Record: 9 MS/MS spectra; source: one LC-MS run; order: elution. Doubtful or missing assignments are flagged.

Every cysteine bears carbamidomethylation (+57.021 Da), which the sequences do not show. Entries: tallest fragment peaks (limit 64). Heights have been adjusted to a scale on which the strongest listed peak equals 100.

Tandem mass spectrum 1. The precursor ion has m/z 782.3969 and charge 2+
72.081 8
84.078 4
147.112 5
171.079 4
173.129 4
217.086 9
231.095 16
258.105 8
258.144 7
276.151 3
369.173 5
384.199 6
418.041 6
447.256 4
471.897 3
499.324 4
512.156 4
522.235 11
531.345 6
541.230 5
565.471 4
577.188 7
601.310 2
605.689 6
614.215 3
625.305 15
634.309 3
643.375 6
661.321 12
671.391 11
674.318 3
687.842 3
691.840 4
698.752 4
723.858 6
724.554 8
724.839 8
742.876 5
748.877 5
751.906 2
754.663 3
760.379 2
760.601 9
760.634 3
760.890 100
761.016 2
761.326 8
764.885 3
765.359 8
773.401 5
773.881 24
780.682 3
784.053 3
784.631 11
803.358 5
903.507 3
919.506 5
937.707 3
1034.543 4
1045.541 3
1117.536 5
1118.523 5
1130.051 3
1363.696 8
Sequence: VTNSEDKTELK[Carbamyl]EK
Posterior probability: 0.35
Assigned peaks: 72.08 immonium V; 147.11 y1; 173.13 a2; 258.14 y2-18; 276.15 y2; 447.26 y3; 625.31 y10^2; 723.86 y12-18^2; 773.40 p-18^2; 773.88 p-17^2; 1117.54 b10; 1363.70 y11

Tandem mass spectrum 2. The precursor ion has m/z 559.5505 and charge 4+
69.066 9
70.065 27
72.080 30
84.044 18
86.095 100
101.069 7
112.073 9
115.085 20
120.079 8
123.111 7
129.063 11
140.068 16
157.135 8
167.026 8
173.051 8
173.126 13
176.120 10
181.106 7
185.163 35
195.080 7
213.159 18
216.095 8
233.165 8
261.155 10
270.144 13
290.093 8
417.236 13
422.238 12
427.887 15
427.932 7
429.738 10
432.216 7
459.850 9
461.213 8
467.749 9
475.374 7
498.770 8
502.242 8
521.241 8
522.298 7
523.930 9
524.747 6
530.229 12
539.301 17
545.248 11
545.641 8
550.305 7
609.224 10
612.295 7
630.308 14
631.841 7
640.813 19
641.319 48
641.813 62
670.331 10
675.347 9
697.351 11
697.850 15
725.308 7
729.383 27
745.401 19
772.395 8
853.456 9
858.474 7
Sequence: LVSN[Deamidated]SQVILPNSENTVGGHLR
Posterior probability: 0.65
Other candidates: LVSNSQ[Deamidated]VILPNSENTVGGHLR (prob. 0.20)
Same sequence; the site is what is uncertain.
Assigned peaks (first sequence): 70.07 immonium P; 72.08 immonium V; 84.04 immonium E-18; 86.10 immonium L/I; 101.07 immonium Q; 185.16 a2; 213.16 b2; 502.24 b5; 539.30 y5; 612.30 b6-18; 630.31 b6; 640.81 y12^2; 697.35 y13^2; 697.85 y13^2 13C; 729.38 b7; 745.40 y14-17^2; 853.46 y8; 858.47 y16-18^2

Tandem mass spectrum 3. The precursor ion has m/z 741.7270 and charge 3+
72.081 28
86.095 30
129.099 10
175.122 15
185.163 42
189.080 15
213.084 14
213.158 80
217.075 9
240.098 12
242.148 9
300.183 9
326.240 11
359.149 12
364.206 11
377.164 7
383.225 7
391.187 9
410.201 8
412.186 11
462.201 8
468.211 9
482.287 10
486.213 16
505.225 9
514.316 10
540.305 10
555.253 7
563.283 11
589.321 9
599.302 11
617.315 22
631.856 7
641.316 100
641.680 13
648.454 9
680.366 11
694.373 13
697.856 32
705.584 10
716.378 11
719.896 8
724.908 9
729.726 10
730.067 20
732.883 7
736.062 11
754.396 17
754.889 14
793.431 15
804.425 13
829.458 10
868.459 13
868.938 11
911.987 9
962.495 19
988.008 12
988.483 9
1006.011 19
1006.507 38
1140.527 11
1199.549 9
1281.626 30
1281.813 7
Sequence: LVSTSEVILPNSEN[Deamidated]TVGGHLR
Posterior probability: 0.50
Other candidates: LVSTSEVILPN[Deamidated]SENTVGGHLR (prob. 0.35)
Same sequence; the site is what is uncertain.
Assigned peaks (first sequence): 72.08 immonium V; 86.10 immonium L/I; 175.12 y1; 185.16 a2; 213.16 b2; 383.23 b4-18; 482.29 y4; 589.32 a6; 599.30 b6-18; 617.32 b6; 641.32 y12^2; 697.86 y13^2; 716.38 b7; 736.06 p-17^3; 754.40 y14^2; 829.46 b8; 868.46 y16^2; 962.50 y18^2; 1006.01 y19^2; 1006.51 y19^2 13C; 1281.63 y12

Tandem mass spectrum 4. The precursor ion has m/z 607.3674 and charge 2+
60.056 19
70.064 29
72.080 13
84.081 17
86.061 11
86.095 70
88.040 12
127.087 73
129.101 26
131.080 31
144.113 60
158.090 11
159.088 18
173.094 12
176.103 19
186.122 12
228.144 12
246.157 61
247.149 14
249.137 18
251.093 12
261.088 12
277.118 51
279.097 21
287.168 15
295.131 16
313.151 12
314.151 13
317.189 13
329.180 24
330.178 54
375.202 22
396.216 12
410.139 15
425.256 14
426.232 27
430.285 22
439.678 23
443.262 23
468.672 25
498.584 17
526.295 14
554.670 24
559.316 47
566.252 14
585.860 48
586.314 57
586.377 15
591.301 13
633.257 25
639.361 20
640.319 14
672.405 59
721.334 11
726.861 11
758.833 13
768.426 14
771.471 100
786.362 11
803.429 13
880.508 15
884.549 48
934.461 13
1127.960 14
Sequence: TGK[Carbamyl]IVLELAAR
Posterior probability: 0.65
Other candidates: [Carbamyl]-TGKIVLELAAR (prob. 0.25)
Same sequence; the site is what is uncertain.
Assigned peaks (first sequence): 72.08 immonium V; 86.10 immonium L/I; 131.08 a2; 158.09 y1-17; 228.14 y2-18; 246.16 y2; 313.15 b3-17; 317.19 y3; 330.18 b3; 425.26 b4-18; 426.23 b4-17; 430.29 y4; 443.26 b4; 559.32 y5; 672.41 y6; 771.47 y7; 880.51 b8-17; 884.55 y8

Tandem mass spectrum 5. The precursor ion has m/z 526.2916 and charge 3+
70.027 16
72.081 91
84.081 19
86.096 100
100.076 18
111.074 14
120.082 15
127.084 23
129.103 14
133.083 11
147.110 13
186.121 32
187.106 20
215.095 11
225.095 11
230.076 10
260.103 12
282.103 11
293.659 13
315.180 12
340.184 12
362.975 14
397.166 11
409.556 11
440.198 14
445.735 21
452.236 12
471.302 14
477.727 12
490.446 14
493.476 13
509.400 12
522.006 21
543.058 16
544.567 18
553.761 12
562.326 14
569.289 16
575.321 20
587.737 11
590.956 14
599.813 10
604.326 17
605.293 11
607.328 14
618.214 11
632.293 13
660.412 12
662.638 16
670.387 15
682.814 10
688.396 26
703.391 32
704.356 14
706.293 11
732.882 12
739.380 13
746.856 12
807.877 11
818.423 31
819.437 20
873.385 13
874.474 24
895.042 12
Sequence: KGELFLADVS[Formyl]TQLK
Posterior probability: 0.25
Other candidates: KGELFLADVST[Formyl]QLK (prob. 0.10)
Same sequence; the site is what is uncertain.
Assigned peaks (first sequence): 72.08 immonium V; 84.08 immonium K-17; 86.10 immonium L/I; 120.08 immonium F; 129.10 y1-18; 147.11 y1; 186.12 b2; 293.66 y5-18^2; 575.32 b5; 604.33 y5; 670.39 b6-18; 688.40 b6; 703.39 y6; 818.42 y7; 874.47 b8

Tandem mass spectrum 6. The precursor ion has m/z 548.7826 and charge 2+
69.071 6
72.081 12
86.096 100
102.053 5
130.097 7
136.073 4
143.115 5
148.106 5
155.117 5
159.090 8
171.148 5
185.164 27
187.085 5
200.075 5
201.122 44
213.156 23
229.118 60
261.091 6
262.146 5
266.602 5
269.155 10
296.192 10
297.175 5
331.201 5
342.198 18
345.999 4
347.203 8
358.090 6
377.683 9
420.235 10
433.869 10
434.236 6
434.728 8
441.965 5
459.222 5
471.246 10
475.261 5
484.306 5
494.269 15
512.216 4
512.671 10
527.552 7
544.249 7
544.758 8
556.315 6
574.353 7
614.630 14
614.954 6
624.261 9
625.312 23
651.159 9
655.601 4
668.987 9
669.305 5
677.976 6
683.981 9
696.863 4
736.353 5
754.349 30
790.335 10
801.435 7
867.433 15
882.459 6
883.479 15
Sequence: DLIEMFTAR with an M+1 precursor
Posterior probability: 0.98
Elemental formula: C48H78N12O15S | Explained intensity: 47% | Bond coverage: 5 of 8 | Order taken from the database: D1-L2, T7-R9
Assigned peaks: 86.10 immonium L/I; 201.12 a2; 229.12 b2; 261.09 EM internal; 342.20 b3; 347.20 y3; 377.68 y6^2; 471.25 b4; 494.27 y4; 625.31 y5; 736.35 y6-18; 754.35 y6; 867.43 y7

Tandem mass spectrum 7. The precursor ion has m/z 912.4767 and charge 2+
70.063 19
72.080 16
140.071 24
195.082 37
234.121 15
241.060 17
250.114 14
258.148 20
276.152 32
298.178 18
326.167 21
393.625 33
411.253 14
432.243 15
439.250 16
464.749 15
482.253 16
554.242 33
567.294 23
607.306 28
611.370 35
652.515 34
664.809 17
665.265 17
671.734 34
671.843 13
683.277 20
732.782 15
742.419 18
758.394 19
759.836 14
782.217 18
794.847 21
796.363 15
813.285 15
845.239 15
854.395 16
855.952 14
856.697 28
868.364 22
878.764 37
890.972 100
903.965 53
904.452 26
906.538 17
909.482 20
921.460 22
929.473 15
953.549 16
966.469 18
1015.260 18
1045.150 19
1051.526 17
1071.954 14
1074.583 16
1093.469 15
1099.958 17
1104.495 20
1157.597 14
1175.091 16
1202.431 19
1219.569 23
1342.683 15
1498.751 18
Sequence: no peptide assigned

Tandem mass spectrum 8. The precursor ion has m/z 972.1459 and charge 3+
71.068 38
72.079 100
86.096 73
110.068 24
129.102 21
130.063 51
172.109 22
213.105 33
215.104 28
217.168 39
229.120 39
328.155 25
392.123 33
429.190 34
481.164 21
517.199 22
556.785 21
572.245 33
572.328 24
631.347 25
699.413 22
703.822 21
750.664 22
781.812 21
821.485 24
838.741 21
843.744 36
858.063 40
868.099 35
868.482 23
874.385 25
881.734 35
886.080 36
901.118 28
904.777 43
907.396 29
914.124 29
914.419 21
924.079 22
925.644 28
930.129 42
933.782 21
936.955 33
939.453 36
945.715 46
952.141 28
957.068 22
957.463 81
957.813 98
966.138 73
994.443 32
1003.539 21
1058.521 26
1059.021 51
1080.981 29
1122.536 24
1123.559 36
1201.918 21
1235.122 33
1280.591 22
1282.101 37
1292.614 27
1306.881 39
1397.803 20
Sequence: VDVDELKPVAAEWEVEAMPTFLFLK with a calcium ion in place of two protons (+37.947 Da) (unlocalised)
Posterior probability: 0.30
Other candidates: DLPQENTGFSFVNCIVRGTGDVYLGR (prob. 0.20)
The fragments do not clearly separate these candidates.
Assigned peaks (first sequence): 72.08 immonium V; 86.10 immonium L/I; 129.10 y1-18; 215.10 b2; 429.19 b4; 966.14 p-18^3; 1058.52 y18^2; 1059.02 y18^2 13C; 1122.54 y19^2; 1235.12 y21-17^2; 1292.61 y22-17^2

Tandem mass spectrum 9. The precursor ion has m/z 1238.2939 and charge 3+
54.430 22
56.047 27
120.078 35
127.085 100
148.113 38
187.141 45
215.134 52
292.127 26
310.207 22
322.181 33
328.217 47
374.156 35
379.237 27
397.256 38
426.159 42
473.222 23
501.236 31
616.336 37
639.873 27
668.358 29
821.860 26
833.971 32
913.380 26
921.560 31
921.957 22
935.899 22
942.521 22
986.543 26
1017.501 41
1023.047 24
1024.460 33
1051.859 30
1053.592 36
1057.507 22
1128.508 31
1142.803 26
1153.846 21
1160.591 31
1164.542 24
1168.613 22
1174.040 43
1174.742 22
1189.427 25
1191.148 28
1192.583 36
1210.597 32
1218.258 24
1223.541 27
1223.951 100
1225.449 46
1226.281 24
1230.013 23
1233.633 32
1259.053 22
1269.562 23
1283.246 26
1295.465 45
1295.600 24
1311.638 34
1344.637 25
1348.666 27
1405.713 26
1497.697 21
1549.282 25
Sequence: TLLTDPIFRPLVEK[Carbamyl]YAADEDAFFADYAEAHLK
Posterior probability: 0.35
Assigned peaks: 120.08 immonium F; 187.14 a2; 310.21 b3-18; 328.22 b3; 397.26 y3; 833.97 b14^2; 942.52 b16-17^2; 986.54 b17^2; 1017.50 y9; 1174.04 y20^2; 1223.54 y21^2; 1311.64 y11; 1348.67 b23^2; 1497.70 y13

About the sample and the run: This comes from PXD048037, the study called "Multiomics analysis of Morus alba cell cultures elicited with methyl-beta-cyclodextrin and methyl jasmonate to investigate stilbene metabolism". The sample under study is from Morus alba. Sample details: material: suspension culture cells; extract: total protein, phenol extraction, tryptic digest. Protease for the digest: trypsin. MS/MS on 6550 iFunnel Q-TOF LC/MS, fragmentation by CID.